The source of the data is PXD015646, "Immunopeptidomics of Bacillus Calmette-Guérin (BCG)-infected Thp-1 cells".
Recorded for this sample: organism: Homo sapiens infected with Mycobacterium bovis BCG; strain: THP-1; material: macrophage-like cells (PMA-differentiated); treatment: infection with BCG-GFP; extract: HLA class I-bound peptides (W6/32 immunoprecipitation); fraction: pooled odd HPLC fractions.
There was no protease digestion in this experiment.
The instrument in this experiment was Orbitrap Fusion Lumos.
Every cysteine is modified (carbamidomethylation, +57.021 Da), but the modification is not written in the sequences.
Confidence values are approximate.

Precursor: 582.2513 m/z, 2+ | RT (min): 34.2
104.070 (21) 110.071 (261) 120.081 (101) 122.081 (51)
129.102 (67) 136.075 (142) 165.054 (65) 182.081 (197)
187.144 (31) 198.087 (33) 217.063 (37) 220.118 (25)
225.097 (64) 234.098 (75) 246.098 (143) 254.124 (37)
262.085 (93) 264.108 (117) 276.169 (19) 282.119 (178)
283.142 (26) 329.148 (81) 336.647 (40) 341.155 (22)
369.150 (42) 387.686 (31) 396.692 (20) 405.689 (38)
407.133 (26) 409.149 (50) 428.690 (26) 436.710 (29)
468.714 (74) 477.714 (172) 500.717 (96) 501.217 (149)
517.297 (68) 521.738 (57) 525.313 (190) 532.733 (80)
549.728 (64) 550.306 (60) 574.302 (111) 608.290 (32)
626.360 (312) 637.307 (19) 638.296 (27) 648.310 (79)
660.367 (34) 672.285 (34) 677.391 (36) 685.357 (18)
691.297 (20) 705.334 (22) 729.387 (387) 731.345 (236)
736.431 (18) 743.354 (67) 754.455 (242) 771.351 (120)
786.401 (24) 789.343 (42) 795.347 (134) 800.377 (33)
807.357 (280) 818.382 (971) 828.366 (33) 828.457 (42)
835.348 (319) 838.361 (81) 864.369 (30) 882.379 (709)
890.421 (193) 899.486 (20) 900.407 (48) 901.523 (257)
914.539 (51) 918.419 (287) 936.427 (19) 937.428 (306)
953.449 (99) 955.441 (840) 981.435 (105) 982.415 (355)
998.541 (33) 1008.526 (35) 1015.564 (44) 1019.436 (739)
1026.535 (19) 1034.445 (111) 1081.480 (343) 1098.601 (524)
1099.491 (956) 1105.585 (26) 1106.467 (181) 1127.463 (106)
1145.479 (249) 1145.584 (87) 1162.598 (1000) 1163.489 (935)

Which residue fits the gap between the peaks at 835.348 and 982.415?
The observed gap, 147.067, agrees with the residue mass of phenylalanine (F), 147.068.

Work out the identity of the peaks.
{"182.081": "y_1", "329.148": "y_2", "648.310": "y_4", "795.347": "y_5", "882.379": "y_6", "1019.436": "y_7", "1106.467": "y_8", "282.119": "b_3", "369.150": "b_4", "672.285": "b_6", "336.647": "b_6^2+", "835.348": "b_7", "982.415": "b_8", "731.345": "y_5-64", "818.382": "y_6-64", "864.369": "y_6-18", "955.441": "y_7-64", "501.217": "y_7-18^2+", "264.108": "b_3-18", "608.290": "b_6-64", "771.351": "b_7-64", "918.419": "b_8-64", "254.124": "a_3", "341.155": "a_4", "807.357": "a_7", "1163.489": "prec", "110.071": "immonium H", "120.081": "immonium F", "136.075": "immonium Y"}

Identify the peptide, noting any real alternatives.
GSHSM[+15.9949]RYFY 99%
Likely interfering peptide: M[+15.9949]NFKTPRGPV, 2+, precursor 581.81. Ions: b_2 262.085, b_3 409.149, y_5 525.313, y_6 626.360, b_5 638.296, y_7 754.455, y_8 901.523, y_9 1015.564